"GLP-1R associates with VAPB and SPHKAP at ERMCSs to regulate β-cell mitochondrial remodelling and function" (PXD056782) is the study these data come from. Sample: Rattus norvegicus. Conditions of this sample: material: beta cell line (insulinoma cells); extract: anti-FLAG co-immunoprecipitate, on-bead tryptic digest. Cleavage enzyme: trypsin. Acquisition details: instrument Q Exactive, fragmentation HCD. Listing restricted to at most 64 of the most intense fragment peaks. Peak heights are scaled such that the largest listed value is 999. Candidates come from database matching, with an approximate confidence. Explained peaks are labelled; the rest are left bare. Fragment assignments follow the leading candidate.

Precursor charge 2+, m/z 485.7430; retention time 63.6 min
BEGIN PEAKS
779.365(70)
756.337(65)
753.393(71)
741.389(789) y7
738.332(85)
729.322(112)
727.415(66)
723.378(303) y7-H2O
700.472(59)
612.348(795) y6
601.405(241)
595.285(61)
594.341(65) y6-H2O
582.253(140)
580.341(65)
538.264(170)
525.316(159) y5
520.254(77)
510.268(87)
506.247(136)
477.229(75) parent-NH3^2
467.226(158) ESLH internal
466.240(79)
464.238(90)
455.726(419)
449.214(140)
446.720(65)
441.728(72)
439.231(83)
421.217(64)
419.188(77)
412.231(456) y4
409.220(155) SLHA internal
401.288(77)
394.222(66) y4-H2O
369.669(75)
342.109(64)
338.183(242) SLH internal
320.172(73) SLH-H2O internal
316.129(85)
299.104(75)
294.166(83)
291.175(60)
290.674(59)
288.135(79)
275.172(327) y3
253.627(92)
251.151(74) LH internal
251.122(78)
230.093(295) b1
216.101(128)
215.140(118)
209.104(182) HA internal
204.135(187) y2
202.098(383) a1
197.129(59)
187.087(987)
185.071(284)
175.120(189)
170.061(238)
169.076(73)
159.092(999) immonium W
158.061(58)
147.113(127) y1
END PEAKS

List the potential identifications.
(+43.01)-WESLHAGK - high

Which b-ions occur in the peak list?
b1.

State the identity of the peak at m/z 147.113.
m/z 147.113: y1, the last residue (K), charge 1+.

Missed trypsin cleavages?
No missed cleavages.

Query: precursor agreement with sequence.
Computed m/z 485.7407, giving +4.8 ppm error.